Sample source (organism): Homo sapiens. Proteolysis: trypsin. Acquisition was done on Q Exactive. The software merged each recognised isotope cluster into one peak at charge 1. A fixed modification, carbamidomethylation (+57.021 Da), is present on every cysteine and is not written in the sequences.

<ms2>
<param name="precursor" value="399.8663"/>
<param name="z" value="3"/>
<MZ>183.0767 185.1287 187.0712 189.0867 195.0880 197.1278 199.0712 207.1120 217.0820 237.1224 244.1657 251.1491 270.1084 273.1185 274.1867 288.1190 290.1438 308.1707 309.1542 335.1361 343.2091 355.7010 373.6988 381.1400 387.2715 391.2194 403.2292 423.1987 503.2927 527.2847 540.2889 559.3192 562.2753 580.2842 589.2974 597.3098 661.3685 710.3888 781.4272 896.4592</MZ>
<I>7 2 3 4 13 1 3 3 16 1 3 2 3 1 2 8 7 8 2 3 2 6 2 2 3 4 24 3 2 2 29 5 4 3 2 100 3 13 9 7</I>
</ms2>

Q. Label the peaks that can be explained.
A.
290.1438	y2
403.2292	y3
540.2889	y4
597.3098	y5
710.3888	y6
355.7010	y6(2+)
781.4272	y7
391.2194	y7(2+)
896.4592	y8
273.1185	y2-NH3
580.2842	y5-NH3
183.0767	b2-H2O
185.1287	int(AI)
187.0712	int(DA)
189.0867	int(TD-CO)
195.0880	int(GH)
199.0712	int(TD-H2O)
217.0820	int(TD)
251.1491	int(HL)
270.1084	int(ATD-H2O)
288.1190	int(ATD)
308.1707	int(IGH)
423.1987	int(GHLD)

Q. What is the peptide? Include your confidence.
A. EATDAIGHLDR 0.99

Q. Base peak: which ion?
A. Identity of m/z 597.3098: y5 - the last 5 residues (GHLDR), charge 1+.

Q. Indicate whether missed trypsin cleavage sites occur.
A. Missed cleavages: none.

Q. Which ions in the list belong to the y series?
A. y2, y3, y4, y5, y6, y7 and y8.